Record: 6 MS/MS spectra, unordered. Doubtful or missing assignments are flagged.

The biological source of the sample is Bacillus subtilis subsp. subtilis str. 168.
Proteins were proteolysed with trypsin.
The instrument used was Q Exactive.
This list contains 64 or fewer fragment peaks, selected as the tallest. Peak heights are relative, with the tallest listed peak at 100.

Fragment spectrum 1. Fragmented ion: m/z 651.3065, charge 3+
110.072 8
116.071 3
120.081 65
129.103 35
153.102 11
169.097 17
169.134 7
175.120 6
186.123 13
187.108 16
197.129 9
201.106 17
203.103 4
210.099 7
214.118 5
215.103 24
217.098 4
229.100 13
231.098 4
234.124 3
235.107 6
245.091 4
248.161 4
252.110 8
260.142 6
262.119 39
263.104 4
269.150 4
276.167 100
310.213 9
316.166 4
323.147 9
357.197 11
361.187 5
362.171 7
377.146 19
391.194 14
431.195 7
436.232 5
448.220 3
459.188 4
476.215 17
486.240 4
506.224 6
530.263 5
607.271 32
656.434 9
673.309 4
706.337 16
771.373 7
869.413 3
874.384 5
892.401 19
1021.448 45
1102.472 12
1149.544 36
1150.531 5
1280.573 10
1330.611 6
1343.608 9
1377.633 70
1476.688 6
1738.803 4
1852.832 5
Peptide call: no peptide assigned

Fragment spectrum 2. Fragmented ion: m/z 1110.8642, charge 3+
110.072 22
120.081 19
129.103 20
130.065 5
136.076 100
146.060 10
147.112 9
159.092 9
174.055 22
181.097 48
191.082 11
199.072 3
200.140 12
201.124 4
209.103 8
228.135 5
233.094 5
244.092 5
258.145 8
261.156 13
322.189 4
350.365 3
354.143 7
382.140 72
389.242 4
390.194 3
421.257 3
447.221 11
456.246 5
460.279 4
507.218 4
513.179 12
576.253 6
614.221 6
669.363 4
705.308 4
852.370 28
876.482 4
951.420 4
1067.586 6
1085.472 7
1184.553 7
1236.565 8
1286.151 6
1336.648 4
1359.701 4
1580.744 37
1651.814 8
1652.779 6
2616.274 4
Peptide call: YW[Dioxidation]MTFNEINVVLHAPFTGGGLVFEEGENK - weak, 40%
Identified fragments: 136.076 is Y immonium, 382.140 is b(2), 1580.744 is y(15), 852.370 is y(7), 110.072 is H immonium, 129.103 is y(1)-18, 120.081 is F immonium, 261.156 is y(2), 200.140 is int(IN-28), 513.179 is b(3), 447.221 is y(4), 159.092 is W immonium, 147.112 is y(1), 209.103 is int(HA), 1651.814 is y(16), 354.143 is a(2), 614.221 is b(4), 576.253 is y(5), 228.135 is int(IN), 456.246 is int(EINV), 244.092 is int(NE), 233.094 is int(MT), 1336.648 is y(13), 705.308 is y(6), 322.189 is int(LHA), 421.257 is int(VLHA), 390.194 is y(3)

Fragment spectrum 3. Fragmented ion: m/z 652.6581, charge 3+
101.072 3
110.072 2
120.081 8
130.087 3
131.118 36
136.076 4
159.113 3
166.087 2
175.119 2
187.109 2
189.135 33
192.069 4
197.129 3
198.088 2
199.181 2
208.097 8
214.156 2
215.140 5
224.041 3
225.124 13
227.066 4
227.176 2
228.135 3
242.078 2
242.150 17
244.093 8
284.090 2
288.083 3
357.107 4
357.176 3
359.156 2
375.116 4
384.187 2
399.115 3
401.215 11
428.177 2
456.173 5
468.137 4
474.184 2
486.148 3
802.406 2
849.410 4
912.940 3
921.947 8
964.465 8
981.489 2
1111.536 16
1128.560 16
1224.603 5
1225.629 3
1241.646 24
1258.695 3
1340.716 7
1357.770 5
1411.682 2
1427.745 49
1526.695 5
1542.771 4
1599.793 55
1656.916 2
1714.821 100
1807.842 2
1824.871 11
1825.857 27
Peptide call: IQDGDSVIFYNFRPD[Methyl]R - weak, 50%; else IQDGDSVIFYNFRPDR[Methyl] - weak, 40%
The peaks do not settle the modification site.
Identified fragments, taking the likeliest candidate: 1714.821 is y(14), 1599.793 is y(13), 1427.745 is y(11), 1825.857 is y(15)-17, 1241.646 is y(9), 242.150 is b(2), 1128.560 is y(8), 1111.536 is y(8)-17, 225.124 is b(2)-17, 1824.871 is y(15)-18, 401.215 is y(3), 244.093 is int(QD), 120.081 is F immonium, 964.465 is y(7)-17, 921.947 is y(15)^2, 1340.716 is y(10), 1542.771 is y(12), 375.116 is int(DGDS), 136.076 is Y immonium, 288.083 is int(DGD), 912.940 is y(15)-18^2, 357.176 is b(3), 101.072 is Q immonium, 159.113 is int(SV-28), 214.156 is a(2), 187.109 is int(SV), 981.489 is y(7), 384.187 is y(3)-17, 175.119 is y(1), 359.156 is int(GDSV)

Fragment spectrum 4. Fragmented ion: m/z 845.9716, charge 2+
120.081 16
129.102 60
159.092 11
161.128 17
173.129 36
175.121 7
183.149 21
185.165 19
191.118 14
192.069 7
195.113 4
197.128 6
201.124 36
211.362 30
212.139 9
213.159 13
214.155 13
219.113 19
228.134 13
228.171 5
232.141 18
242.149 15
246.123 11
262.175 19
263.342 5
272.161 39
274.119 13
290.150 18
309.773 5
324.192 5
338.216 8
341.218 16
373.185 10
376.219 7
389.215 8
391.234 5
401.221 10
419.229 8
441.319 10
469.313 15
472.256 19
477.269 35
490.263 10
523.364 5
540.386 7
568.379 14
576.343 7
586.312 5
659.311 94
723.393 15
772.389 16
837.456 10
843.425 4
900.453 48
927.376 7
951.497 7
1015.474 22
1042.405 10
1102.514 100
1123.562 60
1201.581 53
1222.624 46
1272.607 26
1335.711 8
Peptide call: no peptide assigned

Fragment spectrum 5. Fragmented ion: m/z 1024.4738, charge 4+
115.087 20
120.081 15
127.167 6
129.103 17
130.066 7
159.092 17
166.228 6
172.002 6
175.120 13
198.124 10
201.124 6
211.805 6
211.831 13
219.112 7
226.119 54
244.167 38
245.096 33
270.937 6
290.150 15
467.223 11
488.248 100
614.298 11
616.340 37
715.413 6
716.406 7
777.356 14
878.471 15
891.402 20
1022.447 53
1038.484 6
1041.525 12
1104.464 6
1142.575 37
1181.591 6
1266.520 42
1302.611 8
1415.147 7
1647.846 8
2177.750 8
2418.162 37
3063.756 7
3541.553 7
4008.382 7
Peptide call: SLEHFYNMPM[Oxidation]PQWGGDLNSLN[Deamidated]FDEITYYVKPSER - weak, 40%; else SLEHFYNMPM[Oxidation]PQWGGDLN[Deamidated]SLNFDEITYYVKPSER - weak, 40%; else SLEHFYNMPM[Oxidation]PQWGGDLNSLNFDEITYYVKPSER at M+1 - very weak, 5%
Identified fragments, taking the likeliest candidate: 488.248 is y(4), 226.119 is int(PQ), 1022.447 is b(8), 1266.520 is b(10), 1142.575 is y(9), 616.340 is y(5), 2418.162 is y(21), 245.096 is int(PM[Oxidation]), 891.402 is b(7), 159.092 is W immonium, 120.081 is F immonium, 878.471 is y(7), 777.356 is b(6), 175.120 is y(1), 1041.525 is y(8), 614.298 is b(5), 467.223 is b(4), 198.124 is int(PQ-28), 1302.611 is y(22)^2, 1415.147 is y(24)^2, 1038.484 is y(17)^2, 715.413 is y(6), 201.124 is b(2)

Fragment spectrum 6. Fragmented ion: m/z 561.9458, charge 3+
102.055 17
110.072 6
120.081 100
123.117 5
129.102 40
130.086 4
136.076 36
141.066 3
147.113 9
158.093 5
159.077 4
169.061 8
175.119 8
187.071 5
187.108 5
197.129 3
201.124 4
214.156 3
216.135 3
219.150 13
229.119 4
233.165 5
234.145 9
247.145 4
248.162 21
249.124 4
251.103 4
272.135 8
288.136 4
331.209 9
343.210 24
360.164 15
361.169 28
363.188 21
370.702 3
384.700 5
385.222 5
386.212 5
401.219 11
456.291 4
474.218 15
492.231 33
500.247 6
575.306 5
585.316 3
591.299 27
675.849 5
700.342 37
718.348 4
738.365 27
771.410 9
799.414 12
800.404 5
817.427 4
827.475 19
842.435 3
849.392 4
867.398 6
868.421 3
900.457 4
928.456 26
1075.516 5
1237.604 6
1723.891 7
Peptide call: unassigned